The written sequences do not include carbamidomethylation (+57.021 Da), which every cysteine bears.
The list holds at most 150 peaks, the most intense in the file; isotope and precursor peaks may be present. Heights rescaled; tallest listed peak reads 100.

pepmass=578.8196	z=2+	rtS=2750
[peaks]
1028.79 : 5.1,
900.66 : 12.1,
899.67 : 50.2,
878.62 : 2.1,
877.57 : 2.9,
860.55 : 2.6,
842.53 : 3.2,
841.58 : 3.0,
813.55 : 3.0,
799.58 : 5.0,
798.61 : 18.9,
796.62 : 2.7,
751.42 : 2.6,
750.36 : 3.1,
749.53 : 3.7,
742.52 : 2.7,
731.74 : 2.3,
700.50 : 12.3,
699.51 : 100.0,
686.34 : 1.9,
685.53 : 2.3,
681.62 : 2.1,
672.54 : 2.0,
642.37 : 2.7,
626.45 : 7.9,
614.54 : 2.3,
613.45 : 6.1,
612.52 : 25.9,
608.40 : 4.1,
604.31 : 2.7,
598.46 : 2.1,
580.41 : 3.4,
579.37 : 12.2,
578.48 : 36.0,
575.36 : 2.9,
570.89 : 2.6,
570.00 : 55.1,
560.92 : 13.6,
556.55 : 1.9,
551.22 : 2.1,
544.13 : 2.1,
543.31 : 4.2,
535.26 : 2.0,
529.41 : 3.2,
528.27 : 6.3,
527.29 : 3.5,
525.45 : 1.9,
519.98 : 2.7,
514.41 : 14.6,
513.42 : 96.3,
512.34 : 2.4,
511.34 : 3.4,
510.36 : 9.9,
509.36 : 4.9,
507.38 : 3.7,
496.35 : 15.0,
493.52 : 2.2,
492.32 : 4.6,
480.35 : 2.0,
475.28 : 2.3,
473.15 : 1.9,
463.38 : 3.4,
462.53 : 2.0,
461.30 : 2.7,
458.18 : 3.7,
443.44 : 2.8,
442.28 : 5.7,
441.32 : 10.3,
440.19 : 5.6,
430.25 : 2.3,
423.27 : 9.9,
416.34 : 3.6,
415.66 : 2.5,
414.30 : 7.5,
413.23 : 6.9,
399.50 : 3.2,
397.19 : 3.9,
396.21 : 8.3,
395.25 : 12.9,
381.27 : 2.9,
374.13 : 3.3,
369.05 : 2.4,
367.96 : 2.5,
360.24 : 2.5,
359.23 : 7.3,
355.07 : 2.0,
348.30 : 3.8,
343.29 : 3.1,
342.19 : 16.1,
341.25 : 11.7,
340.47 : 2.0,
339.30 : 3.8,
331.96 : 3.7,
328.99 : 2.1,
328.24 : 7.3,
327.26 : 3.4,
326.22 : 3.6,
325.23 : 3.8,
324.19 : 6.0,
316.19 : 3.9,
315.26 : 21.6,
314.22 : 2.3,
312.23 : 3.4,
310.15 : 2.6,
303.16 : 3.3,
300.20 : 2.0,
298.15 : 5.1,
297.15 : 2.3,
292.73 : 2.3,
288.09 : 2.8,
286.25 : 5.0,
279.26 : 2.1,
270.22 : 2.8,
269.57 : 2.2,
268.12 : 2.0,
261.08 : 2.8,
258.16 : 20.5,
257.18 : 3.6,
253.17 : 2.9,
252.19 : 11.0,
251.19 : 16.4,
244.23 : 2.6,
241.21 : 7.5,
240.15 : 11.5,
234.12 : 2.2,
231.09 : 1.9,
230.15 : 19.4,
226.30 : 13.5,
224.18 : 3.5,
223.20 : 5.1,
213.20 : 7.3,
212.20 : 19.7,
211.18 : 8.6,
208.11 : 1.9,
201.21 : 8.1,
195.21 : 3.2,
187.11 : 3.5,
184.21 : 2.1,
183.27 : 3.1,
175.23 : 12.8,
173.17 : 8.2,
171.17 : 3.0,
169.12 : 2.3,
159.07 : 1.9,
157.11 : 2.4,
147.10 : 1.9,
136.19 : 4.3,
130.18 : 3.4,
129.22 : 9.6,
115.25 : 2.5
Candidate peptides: {"QETVSVPLQR": 0.99}
Elemental formula: C49H85N15O17
Theoretical neutral mass: 1155.6248 Da
Error: -0.1 ppm
Explained intensity: 49%
Backbone bonds with an ion: 7 of 9
Measured neutral mass: 1155.625 Da
Interpreted peaks:
m/z 175.23: y1
m/z 230.15: a2
m/z 240.15: b2-H2O
m/z 258.16: b2
m/z 286.25: y2-NH3
m/z 341.25: b3-H2O
m/z 342.19: b3-NH3
m/z 359.23: b3
m/z 360.24: b3 iso1
m/z 416.34: y3
m/z 441.32: b4-NH3
m/z 496.35: y4-NH3
m/z 513.42: y4
m/z 514.41: y4 iso1
m/z 570.00: precursor-H2O²⁺
m/z 612.52: y5
m/z 613.45: y5 iso1
m/z 626.45: b6-H2O
m/z 699.51: y6
m/z 700.50: y6 iso1
m/z 798.61: y7
m/z 799.58: y7 iso1
m/z 899.67: y8
m/z 900.66: y8 iso1

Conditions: The proteins were cleaved with trypsin. The data were collected using HCD fragmentation. Fragment tolerance: 0.5 m/z.